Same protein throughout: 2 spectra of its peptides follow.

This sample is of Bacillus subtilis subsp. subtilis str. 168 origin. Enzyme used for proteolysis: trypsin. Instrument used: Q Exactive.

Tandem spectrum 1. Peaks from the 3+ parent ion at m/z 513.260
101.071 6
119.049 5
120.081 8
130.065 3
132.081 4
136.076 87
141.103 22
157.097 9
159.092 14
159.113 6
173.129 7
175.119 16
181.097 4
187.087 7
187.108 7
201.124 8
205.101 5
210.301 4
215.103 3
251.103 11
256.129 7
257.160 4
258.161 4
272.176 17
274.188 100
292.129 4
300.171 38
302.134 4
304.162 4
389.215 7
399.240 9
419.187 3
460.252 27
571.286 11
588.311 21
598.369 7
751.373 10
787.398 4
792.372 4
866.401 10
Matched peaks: {"y(1) +R": 175.119, "y(2) +V": 274.188, "y(3) +D": 389.215, "y(4) +A": 460.252, "y(5) +Q": 588.311, "y(6) +Y": 751.373, "y(7) +D": 866.401, "b(2) +LW": 300.171, "b(3) +V": 399.240, "b(7)": 787.398, "y(2)-17": 257.160, "y(5)-17": 571.286, "a(2)": 272.176, "internal VS-28": 159.113, "internal VS": 187.108, "internal VD": 215.103, "internal YQ": 292.129, "internal SVD": 302.134, "imm Q": 101.071, "imm Y": 136.076, "imm W": 159.092}
Top candidate: LWVSSVDYQADVR [99%]

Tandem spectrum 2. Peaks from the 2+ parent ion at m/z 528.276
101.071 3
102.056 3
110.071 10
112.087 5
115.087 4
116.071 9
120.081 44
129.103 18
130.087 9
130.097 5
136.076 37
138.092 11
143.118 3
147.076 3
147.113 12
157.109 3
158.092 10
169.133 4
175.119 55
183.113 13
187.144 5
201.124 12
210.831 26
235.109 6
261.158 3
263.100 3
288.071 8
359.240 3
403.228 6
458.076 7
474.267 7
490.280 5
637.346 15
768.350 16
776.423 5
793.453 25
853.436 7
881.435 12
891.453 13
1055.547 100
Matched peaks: {"y(1) +R": 175.119, "y(3) +AL": 359.240, "y(4) +M": 490.280, "y(5) +F": 637.346, "y(6) +R": 793.453, "b(2) +FD": 263.100, "b(6)": 768.350, "b(7) +L": 881.435, "y(1)-18": 157.109, "y(1)-17": 158.092, "y(6)-17": 776.423, "y(7)-17": 891.453, "a(2)": 235.109, "a(7)": 853.436, "precursor": 1055.547, "imm R-17": 112.087, "imm F": 120.081}
Top candidate: FDRFMALR [99%]

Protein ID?
Isoleucine--tRNA ligase (ileS, Q45477).

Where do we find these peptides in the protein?
LWVSSVDYQADVR (619-631), FDRFMALR (799-806).

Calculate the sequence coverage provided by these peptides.
That is 21 of 921 residues, so 2%.